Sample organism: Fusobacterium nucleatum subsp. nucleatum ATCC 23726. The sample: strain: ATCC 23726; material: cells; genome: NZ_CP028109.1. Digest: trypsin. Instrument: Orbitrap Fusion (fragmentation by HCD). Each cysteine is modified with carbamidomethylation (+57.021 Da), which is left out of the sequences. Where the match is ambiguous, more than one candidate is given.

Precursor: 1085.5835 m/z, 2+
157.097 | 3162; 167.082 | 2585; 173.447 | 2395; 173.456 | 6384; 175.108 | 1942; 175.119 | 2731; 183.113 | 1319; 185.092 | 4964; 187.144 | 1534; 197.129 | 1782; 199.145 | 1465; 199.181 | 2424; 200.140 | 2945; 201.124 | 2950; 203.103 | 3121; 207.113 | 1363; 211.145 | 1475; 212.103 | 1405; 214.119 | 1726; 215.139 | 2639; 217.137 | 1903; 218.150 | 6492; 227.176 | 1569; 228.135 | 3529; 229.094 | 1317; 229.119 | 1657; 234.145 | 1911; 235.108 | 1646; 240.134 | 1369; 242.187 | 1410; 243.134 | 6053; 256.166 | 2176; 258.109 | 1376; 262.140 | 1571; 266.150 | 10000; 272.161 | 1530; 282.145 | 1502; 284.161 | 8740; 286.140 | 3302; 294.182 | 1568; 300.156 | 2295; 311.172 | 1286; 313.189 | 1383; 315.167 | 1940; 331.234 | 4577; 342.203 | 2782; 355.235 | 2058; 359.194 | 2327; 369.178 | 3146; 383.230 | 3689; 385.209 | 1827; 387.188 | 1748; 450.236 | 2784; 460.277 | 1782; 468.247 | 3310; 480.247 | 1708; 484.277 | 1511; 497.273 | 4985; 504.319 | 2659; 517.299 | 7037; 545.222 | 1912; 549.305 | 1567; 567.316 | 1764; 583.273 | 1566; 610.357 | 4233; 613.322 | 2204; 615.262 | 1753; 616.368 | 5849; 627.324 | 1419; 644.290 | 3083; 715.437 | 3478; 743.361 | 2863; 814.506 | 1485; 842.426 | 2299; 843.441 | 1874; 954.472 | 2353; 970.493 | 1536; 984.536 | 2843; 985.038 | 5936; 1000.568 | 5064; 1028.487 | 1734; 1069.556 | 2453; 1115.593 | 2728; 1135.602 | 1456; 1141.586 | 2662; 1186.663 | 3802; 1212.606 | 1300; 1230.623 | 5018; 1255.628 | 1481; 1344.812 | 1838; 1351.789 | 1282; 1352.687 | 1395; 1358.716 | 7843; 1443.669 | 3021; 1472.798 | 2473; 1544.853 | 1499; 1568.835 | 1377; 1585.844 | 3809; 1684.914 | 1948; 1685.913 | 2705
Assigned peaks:
  175.108 a2+
  185.092 b2-H2O+
  200.140 y2-H2O+
  201.124 y2-NH3+
  203.103 b2+
  218.150 y2+
  256.166 internal-VVG
  266.150 internal-PSV-H2O
  272.161 a3+
  282.145 b3-H2O+
  284.161 internal-PSV
  286.140 internal-TPS
  300.156 b3+
  313.189 internal-VVN
  331.234 y3+
  355.235 internal-VVVG
  359.194 a4+
  369.178 b4-H2O+
  383.230 internal-PSVV
  385.209 internal-TPSV
  387.188 b4+
  460.277 y4+
  468.247 b5-H2O+
  497.273 internal-PSVVN
  517.299 y5+
  567.316 b6-H2O+
  610.357 internal-PSVVNI
  616.368 y6+
  715.437 y7+
  814.506 y8+
  984.536 y19++
  985.038 y19++ isotope
  1000.568 y10+
  1115.593 y11+
  1212.606 y12-H2O+
  1230.623 y12+
  1358.716 y13+
  1585.844 y15+
  1684.914 y16+
  1685.913 y16+ isotope
ID: TTPSVVNIKDN(+0.98)GEVVVGEIAK
Confidence: 0.99
Elemental formula: C94H160N24O34 | Theoretical neutral mass: 2169.1529 Da | Mass error: -0.2 ppm | Explained intensity: 53% | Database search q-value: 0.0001 | Source protein: Chaperone protein DnaK (dnaK, Q8RH05) | Precursor neutral mass: 2169.152 Da | Order taken from the database: N7-I8, G12-E13, A20-K21